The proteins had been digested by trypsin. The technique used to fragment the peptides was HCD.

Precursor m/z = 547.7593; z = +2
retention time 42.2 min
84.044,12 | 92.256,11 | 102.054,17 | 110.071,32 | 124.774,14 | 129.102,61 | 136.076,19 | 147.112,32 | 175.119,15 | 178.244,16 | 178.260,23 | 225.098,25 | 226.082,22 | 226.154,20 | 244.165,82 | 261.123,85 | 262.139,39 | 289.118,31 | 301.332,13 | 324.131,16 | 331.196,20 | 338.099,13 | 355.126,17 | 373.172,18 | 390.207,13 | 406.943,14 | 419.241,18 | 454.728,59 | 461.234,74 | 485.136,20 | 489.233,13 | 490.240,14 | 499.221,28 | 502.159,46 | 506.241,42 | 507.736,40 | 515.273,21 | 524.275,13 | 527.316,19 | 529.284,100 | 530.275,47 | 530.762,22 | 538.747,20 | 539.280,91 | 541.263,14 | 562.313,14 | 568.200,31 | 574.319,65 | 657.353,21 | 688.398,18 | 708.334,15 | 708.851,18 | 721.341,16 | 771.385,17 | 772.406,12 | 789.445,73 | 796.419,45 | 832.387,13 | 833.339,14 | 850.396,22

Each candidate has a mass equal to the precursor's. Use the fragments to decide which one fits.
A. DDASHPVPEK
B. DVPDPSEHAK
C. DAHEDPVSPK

C, DAHEDPVSPK.

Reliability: 99%
Identified fragments: {"y1": 147.112, "y2": 244.165, "y3": 331.196, "y5": 527.316, "y7": 771.385, "y8(2+)": 454.728, "y9(2+)": 490.240, "b3": 324.131, "b5": 568.200, "y1-H2O": 129.102, "y2-H2O": 226.154, "b8-H2O": 833.339, "p-H2O(2+)": 538.747, "Imm-E-H2O": 84.044, "Imm-E": 102.054, "Imm-H": 110.071}